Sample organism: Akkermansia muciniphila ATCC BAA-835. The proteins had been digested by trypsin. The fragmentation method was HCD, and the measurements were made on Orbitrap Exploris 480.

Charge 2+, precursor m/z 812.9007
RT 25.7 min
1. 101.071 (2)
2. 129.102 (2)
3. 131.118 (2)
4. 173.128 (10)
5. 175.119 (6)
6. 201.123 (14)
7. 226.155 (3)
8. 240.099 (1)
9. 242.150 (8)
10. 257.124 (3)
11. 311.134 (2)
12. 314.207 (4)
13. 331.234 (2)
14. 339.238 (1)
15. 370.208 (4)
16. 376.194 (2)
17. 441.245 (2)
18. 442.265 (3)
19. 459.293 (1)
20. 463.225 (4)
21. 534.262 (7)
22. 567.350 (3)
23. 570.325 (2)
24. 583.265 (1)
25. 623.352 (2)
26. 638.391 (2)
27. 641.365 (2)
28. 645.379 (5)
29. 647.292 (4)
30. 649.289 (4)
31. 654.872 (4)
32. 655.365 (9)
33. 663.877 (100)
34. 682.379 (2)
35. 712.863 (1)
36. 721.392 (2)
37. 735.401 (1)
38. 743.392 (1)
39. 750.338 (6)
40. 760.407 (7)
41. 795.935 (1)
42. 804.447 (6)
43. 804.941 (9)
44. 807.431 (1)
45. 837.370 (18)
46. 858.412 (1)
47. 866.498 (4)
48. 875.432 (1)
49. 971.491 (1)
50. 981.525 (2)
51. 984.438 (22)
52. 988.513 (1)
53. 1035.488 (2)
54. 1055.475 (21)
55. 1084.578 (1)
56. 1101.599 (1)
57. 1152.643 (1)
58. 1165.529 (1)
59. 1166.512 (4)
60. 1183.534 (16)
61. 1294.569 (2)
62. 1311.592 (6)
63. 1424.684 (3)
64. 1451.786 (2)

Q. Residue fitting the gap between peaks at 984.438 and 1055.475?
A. Peak-to-peak difference 71.037; matches alanine (A), residue mass 71.037.

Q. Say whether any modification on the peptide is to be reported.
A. The answer is no.

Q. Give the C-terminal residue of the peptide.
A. R, arginine.

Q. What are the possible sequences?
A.
1) TVLQQAFSTDASSNR, very strong, 99%

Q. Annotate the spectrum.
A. 984.438 (y9), 1055.475 (y10), 837.370 (y8), 1183.534 (y11), 201.123 (b2), 173.128 (a2), 242.150 (LQ internal), 534.262 (y5), 750.338 (y7), 175.119 (y1), 1311.592 (y12), 647.292 (y12-H2O²⁺), 1166.512 (y11-NH3), 649.289 (y6), 314.207 (b3), 370.208 (LQQ internal), 463.225 (y4), 442.265 (b4), 1424.684 (y13), 257.124 (QQ internal), 1294.569 (y12-NH3), 101.071 (immonium Q), 641.365 (b6), 570.325 (b5), 376.194 (y3), 441.245 (LQQA internal), 623.352 (b6-H2O), 1165.529 (y11-H2O), 583.265 (y11-H2O²⁺)
Probable second peptide in the scan: AIDPKLIDDLNSRR/2 at m/z 813.45, with 638.391 (b6), 645.379 (y5), 760.407 (y6), 866.498 (b8), 875.432 (y7), 981.525 (b9), 988.513 (y8), 1101.599 (y9), 1451.786 (b13)